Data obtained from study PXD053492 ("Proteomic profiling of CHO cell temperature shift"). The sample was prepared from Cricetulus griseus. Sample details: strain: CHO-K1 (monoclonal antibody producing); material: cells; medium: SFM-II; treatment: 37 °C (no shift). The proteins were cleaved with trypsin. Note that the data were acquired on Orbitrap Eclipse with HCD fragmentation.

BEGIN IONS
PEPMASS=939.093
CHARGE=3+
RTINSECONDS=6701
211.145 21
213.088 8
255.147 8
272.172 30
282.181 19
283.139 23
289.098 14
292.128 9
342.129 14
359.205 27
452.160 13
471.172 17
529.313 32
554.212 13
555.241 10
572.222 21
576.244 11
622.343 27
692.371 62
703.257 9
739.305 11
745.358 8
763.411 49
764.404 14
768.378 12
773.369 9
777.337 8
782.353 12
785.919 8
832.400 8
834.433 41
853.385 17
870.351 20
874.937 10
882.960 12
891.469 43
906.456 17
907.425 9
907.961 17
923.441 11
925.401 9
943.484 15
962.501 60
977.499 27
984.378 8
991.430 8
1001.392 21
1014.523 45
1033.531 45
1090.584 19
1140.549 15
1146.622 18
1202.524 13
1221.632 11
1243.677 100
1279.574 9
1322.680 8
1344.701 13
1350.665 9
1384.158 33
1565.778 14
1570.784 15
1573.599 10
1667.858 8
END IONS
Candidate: SSLC(+57.02)QYMMPDEETPLAAQAYGLSPR
Posterior probability: 99%
Mods: carbamidomethylation on C4
Molecular formula: C120H187N31O41S3
Matched intensity: 60%
Bond coverage: 15 of 24
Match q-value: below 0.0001
Residues the ladder does not order: S1-Q5, P9-E12, G21-L22, P24-R25
Peak annotations: 272.172: y(2) | 359.205: y(3) | 529.313: y(5) | 692.371: y(6) | 763.411: y(7) | 891.469: y(8) | 962.501: y(9) | 1033.531: y(10) | 1146.622: y(11) | 1243.677: y(12) | 622.343: y(12)++ | 1344.701: y(13) | 907.961: y(17)++ | 576.244: b(5) | 739.305: b(6) | 870.351: b(7) | 1001.392: b(8) | 255.147: y(2)-NH3 | 984.378: b(8)-NH3 | 211.145: internal PL | 213.088: internal PD | 282.181: internal PLA | 289.098: internal C(+57.02)Q | 292.128: internal QY | 342.129: internal PDE | 452.160: internal C(+57.02)QY | 471.172: internal PDEE | 554.212: internal QYMM | 572.222: internal PDEET